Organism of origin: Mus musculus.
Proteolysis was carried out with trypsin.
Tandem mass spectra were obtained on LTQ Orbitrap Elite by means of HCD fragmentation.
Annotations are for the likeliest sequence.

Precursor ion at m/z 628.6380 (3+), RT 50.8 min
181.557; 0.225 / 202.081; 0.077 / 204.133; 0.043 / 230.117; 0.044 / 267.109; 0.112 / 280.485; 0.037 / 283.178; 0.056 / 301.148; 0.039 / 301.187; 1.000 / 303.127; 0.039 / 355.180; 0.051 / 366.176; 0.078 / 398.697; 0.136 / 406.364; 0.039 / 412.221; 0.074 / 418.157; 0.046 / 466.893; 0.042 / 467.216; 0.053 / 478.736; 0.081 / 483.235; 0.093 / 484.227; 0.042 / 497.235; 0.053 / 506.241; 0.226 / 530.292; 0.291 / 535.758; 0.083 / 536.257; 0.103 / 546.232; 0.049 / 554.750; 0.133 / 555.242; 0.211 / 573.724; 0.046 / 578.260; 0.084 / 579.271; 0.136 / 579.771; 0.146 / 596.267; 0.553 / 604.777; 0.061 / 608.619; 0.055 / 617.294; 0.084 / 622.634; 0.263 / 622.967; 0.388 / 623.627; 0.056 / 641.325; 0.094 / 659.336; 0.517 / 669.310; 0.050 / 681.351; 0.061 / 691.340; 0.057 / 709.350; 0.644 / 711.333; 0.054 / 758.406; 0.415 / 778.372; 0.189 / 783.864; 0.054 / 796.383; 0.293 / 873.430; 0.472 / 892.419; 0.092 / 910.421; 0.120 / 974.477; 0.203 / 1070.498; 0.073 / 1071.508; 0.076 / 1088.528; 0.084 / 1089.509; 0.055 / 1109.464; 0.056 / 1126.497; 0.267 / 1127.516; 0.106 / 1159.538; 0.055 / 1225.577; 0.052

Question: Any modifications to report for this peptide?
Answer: None.

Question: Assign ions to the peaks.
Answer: 204.13: y2 +GK, 301.19: y3 +P, 530.29: y5 +TQ, 659.34: y6 +E, 758.41: y7 +V, 873.43: y8 +D, 974.48: y9 +T, 1088.53: y10 +N, 267.11: b2 +HE, 366.18: b3 +V, 596.27: b5 +TE, 709.35: b6 +I, 355.18: b6^2, 796.38: b7 +S, 398.70: b7^2, 910.42: b8 +N, 506.24: b9^2 +T, 1126.50: b10 +D, 1225.58: b11 +V, 283.18: y3-H2O, 412.22: y4-NH3, 641.33: y6-H2O, 478.74: y9-H2O^2, 1070.50: y10-H2O, 535.76: y10-H2O^2, 536.26: y10-NH3^2, 579.27: y11-H2O^2, 579.77: y11-NH3^2, 578.26: b5-H2O, 691.34: b6-H2O, 778.37: b7-H2O, 892.42: b8-H2O, 497.24: b9-H2O^2, 1109.46: b10-NH3, 554.75: b10-H2O^2, 555.24: b10-NH3^2, 604.78: b11-NH3^2, 681.35: a6, 622.63: parent-H2O^3, 622.97: parent-NH3^3, 202.08: int. SN, 303.13: int. SNT, 418.16: int. SNTD, 1071.51: y10-H2O iso1

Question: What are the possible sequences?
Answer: HEVTEISNTDVETQPGK (very high, 99%)

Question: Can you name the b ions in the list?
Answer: b2, b3, b5, b6, b7, b8, b9, b10 and b11.

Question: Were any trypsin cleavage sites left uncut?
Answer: Missed sites: 0.

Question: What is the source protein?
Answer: AHNAK nucleoprotein (Ahnak, E9Q616), residues 188 to 204.